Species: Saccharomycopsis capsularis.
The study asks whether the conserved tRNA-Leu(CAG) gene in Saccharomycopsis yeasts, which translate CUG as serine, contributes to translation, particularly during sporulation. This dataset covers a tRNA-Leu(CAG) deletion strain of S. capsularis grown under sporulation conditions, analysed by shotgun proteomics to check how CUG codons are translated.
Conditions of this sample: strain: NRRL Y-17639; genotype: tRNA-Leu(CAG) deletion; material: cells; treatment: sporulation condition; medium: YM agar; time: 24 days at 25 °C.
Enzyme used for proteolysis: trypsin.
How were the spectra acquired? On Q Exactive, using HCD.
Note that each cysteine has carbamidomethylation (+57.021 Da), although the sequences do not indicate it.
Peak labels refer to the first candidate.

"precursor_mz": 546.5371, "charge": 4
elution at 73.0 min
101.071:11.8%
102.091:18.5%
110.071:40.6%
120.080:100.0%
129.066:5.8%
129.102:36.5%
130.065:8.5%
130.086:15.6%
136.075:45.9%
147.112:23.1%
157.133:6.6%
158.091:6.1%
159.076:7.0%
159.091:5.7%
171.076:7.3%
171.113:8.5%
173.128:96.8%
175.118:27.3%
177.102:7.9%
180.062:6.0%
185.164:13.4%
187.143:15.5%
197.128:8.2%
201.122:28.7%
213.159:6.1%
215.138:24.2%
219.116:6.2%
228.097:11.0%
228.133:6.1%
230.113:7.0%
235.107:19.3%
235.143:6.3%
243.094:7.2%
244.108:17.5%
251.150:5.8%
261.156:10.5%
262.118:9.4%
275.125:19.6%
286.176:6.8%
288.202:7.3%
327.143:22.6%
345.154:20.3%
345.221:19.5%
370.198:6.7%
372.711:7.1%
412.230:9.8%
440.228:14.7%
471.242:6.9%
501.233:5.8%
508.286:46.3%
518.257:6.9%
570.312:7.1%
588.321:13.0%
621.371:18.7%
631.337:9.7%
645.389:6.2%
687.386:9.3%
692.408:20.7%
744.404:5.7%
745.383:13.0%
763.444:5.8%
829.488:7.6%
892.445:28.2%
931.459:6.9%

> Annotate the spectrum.
175.118 → y1
288.202 → y2
345.221 → y3
508.286 → y4
621.371 → y5
692.408 → y6
763.444 → y7
275.125 → b2
588.321 → b5
687.386 → b6
372.711 → b7++
158.091 → y1-NH3
370.198 → b3-H2O
471.242 → b4-H2O
570.312 → b5-H2O
228.133 → internal VGA
230.113 → internal GAT
110.071 → immonium H
136.075 → immonium Y

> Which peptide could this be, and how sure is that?
HHITVVGATSGDTGSAAIYGLR
Confidence in the match: 0.99